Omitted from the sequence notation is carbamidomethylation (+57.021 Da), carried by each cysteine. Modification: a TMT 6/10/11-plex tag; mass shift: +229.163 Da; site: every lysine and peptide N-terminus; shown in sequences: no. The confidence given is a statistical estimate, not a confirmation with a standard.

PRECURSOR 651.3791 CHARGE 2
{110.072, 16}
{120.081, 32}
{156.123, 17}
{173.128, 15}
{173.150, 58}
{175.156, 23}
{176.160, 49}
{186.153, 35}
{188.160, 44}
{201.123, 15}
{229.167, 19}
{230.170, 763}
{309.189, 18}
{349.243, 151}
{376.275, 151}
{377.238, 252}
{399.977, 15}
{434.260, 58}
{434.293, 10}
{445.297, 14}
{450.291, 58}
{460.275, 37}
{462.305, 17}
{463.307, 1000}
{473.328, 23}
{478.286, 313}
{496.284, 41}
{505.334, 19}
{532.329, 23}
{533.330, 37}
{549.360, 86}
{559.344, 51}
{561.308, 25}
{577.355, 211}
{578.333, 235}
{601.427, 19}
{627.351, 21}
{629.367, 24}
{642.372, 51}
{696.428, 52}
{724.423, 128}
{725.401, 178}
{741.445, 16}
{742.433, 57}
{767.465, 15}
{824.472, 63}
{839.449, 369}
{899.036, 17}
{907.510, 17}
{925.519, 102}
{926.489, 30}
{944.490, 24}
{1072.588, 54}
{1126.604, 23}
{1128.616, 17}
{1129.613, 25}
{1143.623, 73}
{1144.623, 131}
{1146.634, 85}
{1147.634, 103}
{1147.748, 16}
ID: FTVFN[Deamidated]SK
Assignment confidence: almost certain
PTMs: deamidation on N5
Elemental formula: C56[13C]8H98N10[15N]2O16
Calculated monoisotopic mass: 1300.7433 Da
Share of listed intensity explained: 78%
Backbone bonds with an ion: 6 of 6
From protein: Embigin (Emb, O88775)
Position in protein: 131-137
Neutral mass: 1300.744 Da
Assignments:
{110.072, 16} = ?
{120.081, 32} = imm F
{156.123, 17} = ?
{173.128, 15} = internal TV-CO
{173.150, 58} = ?
{175.156, 23} = ?
{176.160, 49} = ?
{186.153, 35} = ?
{188.160, 44} = ?
{201.123, 15} = internal TV
{229.167, 19} = ?
{230.170, 763} = whole tag
{309.189, 18} = ?
{349.243, 151} = a1
{376.275, 151} = y1
{377.238, 252} = b1
{399.977, 15} = ?
{434.260, 58} = ?
{434.293, 10} = ?
{445.297, 14} = y2-H2O
{450.291, 58} = a2
{460.275, 37} = b2-H2O
{462.305, 17} = ?
{463.307, 1000} = y2
{473.328, 23} = ?
{478.286, 313} = b2
{496.284, 41} = ?
{505.334, 19} = ?
{532.329, 23} = ?
{533.330, 37} = ?
{549.360, 86} = a3
{559.344, 51} = b3-H2O
{561.308, 25} = y3-NH3
{577.355, 211} = b3
{578.333, 235} = y3
{601.427, 19} = ?
{627.351, 21} = ?
{629.367, 24} = ?
{642.372, 51} = prec-H2O^2+
{696.428, 52} = a4
{724.423, 128} = b4
{725.401, 178} = y4
{741.445, 16} = ?
{742.433, 57} = ?
{767.465, 15} = ?
{824.472, 63} = y5
{839.449, 369} = b5
{899.036, 17} = ?
{907.510, 17} = y6-H2O
{925.519, 102} = y6
{926.489, 30} = b6
{944.490, 24} = ?
{1072.588, 54} = ?
{1126.604, 23} = ?
{1128.616, 17} = ?
{1129.613, 25} = ?
{1143.623, 73} = ?
{1144.623, 131} = ?
{1146.634, 85} = ?
{1147.634, 103} = ?
{1147.748, 16} = ?

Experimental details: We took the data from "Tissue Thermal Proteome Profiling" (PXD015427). Sample: Rattus norvegicus. The proteins underwent trypsin digestion. Mass spectrometer Q Exactive, fragmentation HCD.